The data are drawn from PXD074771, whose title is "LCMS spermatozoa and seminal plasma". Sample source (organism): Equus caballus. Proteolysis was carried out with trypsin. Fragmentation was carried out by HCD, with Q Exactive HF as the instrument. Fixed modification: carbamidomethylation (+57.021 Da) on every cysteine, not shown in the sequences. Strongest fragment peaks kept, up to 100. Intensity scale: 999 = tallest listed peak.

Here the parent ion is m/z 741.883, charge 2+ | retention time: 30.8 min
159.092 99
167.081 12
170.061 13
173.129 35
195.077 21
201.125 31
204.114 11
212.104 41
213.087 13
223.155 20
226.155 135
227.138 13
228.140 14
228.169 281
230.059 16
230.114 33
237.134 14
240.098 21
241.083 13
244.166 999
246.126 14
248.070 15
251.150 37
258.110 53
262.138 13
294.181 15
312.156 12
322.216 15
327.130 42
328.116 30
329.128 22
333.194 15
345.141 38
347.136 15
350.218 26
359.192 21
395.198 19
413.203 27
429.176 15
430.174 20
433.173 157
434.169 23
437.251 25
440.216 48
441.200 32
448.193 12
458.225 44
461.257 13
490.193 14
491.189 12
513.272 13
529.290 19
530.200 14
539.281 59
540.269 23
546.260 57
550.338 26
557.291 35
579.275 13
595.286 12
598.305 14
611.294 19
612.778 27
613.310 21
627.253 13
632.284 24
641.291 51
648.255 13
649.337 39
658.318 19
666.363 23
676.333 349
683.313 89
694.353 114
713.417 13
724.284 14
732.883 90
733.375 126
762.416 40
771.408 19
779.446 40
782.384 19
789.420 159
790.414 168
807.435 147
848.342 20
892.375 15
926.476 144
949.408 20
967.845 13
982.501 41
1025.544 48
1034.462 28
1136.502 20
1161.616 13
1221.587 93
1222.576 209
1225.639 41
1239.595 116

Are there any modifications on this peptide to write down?
No reportable modification.

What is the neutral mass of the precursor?
The neutral mass is 1481.751 Da, from (m/z − 1.00728) × 2.

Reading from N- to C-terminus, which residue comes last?
Residue: lysine (K).

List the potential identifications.
QESLVHLPGYDPK (prob. 99%)

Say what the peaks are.
int(SL-CO)	173.129
int(SL)	201.125
int(DP)	213.087
int(HL-CO)	223.155
y2-H2O	226.155
y2-NH3	227.138
a2	230.114
int(VH)	237.134
b2-H2O	240.098
b2-NH3	241.083
y2	244.166
int(HL)	251.150
b2	258.110
b3-H2O	327.130
b3-NH3	328.116
b3	345.141
int(LVH)	350.218
y3	359.192
int(PGYD)	433.173
int(SLVH)	437.251
b4-H2O	440.216
b4-NH3	441.200
b4	458.225
y9^2	513.272
b5-H2O	539.281
b5-NH3	540.269
b5	557.291
y5	579.275
b11-H2O^2	611.294
y6-H2O	658.318
y6	676.333
b6	694.353
parent-H2O^2	732.883
parent-NH3^2	733.375
y7-H2O	771.408
a7	779.446
y7	789.420
b7-NH3	790.414
b7	807.435
y8	926.476
y9	1025.544
b11-H2O	1221.587
b11-NH3	1222.576
y11	1225.639
b11	1239.595